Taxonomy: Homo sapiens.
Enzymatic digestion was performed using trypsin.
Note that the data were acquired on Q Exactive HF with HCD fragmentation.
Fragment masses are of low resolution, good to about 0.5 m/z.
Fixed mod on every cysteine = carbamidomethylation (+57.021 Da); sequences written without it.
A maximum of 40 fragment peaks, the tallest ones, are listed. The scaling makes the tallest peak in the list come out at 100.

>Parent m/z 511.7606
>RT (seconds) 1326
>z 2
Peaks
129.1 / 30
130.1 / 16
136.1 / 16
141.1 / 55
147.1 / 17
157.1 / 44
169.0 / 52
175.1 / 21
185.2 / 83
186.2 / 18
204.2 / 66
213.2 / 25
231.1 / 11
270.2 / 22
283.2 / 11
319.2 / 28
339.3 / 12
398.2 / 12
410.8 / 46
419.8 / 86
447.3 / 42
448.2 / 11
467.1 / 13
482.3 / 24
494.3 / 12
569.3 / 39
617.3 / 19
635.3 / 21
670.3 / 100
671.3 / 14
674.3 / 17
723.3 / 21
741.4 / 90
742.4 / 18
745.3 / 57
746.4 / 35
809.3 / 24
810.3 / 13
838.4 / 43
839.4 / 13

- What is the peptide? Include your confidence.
  LAPATSYDGK
How sure: 0.99
Alternative assignments: none found

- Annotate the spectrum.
  147.1 = y_1, 204.2 = y_2, 319.2 = y_3, 482.3 = y_4, 569.3 = y_5, 670.3 = y_6, 741.4 = y_7, 838.4 = y_8, 419.8 = y_8^2, 185.2 = b_2, 129.1 = y_1-H2O, 723.3 = y_7-H2O, 157.1 = a_2, 136.1 = imm(Y), 671.3 = y_6 isotope, 742.4 = y_7 isotope, 839.4 = y_8 isotope

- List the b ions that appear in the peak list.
  b2.

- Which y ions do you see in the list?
  y1, y2, y3, y4, y5, y6, y7 and y8.

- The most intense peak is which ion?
  Ion y_6 is the peak at m/z 670.3: the last 6 residues (TSYDGK), charge 1+.